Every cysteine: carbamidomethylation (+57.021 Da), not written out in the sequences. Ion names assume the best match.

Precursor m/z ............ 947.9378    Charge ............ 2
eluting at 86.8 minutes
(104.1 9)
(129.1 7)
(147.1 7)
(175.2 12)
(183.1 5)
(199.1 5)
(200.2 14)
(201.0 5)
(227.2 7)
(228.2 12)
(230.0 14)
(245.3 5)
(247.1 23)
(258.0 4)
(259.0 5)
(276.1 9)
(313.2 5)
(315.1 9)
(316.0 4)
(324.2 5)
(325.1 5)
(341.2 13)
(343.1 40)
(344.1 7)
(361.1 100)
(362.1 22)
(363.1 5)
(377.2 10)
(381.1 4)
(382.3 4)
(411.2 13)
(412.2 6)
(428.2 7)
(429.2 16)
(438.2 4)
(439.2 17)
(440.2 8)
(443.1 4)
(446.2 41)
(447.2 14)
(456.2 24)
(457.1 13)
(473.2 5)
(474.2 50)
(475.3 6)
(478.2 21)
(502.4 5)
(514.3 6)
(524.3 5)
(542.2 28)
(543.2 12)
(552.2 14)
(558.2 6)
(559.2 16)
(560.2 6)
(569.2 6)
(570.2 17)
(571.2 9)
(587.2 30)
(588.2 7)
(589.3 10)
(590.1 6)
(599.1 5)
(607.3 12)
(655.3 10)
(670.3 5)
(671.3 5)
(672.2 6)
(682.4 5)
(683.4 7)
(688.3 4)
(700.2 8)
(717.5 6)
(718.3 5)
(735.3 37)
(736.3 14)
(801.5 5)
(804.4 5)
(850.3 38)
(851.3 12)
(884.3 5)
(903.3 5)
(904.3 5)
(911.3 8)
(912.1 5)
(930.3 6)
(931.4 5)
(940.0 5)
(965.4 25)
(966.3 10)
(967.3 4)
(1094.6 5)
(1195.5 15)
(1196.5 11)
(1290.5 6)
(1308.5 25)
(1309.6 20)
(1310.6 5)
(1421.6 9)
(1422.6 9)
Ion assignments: y1 (175.2), y2 (276.1), y3 (377.2), y4 (478.2), y5 (607.3), y6 (735.3), y7 (850.3), y8 (965.4), y10 (1195.5), y11 (1308.5), y12 (1421.6), b2 (247.1), b3 (361.1), b4 (474.2), b5 (587.2), b6 (700.2), b7 (801.5), b8 (930.3), y2-NH3 (259.0), y11-H2O (1290.5), b2-NH3 (230.0), b3-H2O (343.1), b4-H2O (456.2), b5-H2O (569.2), b5-NH3 (570.2), b6-H2O (682.4), b6-NH3 (683.4), a4 (446.2), a5 (559.2), a6 (672.2), y5-H2O or y10-H2O++ (589.3), b3 13C (362.1), b4 13C (475.3), b5 13C (588.2), y6 13C (736.3), y7 13C (851.3), y8 13C (966.3), y10 13C (1196.5), y11 13C (1309.6), y12 13C (1422.6)
Best match: MDNLLLTEDDQETTTR
Estimated confidence: 99%
Could also be: none in contention
Mods: none
Elemental formula: C76H127N21O33S
Intensity explained: 63%
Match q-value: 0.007
From protein: DNA (cytosine-5)-methyltransferase 3-like (Dnmt3l, Q9CWR8)
Specificity: one end was not made by the enzyme
Residues whose order the peaks leave open: M1-D2

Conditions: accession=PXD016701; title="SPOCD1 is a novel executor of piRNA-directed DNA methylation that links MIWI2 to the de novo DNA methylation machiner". Sample: Mus musculus. For digestion, trypsin was used. Spectra were acquired by HCD fragmentation; the instrument was Orbitrap Fusion Lumos. Fragment masses are of low resolution, good to about 0.5 m/z.